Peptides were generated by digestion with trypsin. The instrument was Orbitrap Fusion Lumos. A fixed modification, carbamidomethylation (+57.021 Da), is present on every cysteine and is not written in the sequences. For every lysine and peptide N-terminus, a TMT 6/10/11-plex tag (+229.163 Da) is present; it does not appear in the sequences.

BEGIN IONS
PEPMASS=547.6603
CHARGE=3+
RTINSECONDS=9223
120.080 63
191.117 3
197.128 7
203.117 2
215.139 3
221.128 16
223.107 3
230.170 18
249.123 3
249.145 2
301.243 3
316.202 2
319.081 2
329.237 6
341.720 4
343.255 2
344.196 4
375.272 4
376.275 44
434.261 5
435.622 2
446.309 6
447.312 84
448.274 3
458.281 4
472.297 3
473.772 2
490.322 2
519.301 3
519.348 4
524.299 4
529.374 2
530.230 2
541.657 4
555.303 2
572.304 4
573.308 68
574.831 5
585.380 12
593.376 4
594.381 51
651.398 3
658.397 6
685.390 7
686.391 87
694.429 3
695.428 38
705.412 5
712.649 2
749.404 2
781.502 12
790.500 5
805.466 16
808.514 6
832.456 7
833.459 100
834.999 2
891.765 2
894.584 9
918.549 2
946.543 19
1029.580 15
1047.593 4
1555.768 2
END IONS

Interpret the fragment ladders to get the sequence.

The precursor appears at m/z 547.6603 with charge 3+; its neutral mass is 1639.959 Da.

y series, read from the C-terminus, beginning at water plus a proton (19.018):
y1 376.275: +357.257 = K(+229.16)
y2 447.312: +71.037 = A
y3 594.381: +147.069 = F
y4 695.428: +101.047 = T
y5 808.514: +113.086 = L/I
Final y -> MH+: 832.45 = a gap (residues unknown)

b ladder (N-terminus first), start = proton (1.007):
b1 329.237: +328.230 = V with the terminal +229.16
b2 458.281: +129.044 = E
b3 573.308: +115.027 = D
b4 686.391: +113.083 = L/I
b5 833.459: +147.068 = F
b6 946.543: +113.084 = L/I
b7 1047.593: +101.050 = T
Beyond the last b ion, up to the whole peptide (MH+, less water): 575.36 = a gap (residues unknown)

Peptide match VEDLFLTFAK; calc. mass 1639.959 Da. The steps do not tell L from I, so the letters chosen there are not shown by the ladders.

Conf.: firm
Peak annotations:
m/z 120.080: F immonium
m/z 197.128: int(LT-H2O)
m/z 215.139: int(LT)
m/z 221.128: int(TF-CO)
m/z 230.170: cleaved tag
m/z 249.123: int(TF)
m/z 301.243: a1
m/z 329.237: b1
m/z 376.275: y1
m/z 447.312: y2
m/z 458.281: b2
m/z 541.657: prec-H2O³⁺
m/z 573.308: b3
m/z 594.381: y3
m/z 658.397: a4
m/z 686.391: b4
m/z 695.428: y4
m/z 790.500: y5-H2O
m/z 805.466: a5
m/z 808.514: y5
m/z 833.459: b5
m/z 918.549: a6
m/z 946.543: b6
m/z 1029.580: b7-H2O
m/z 1047.593: b7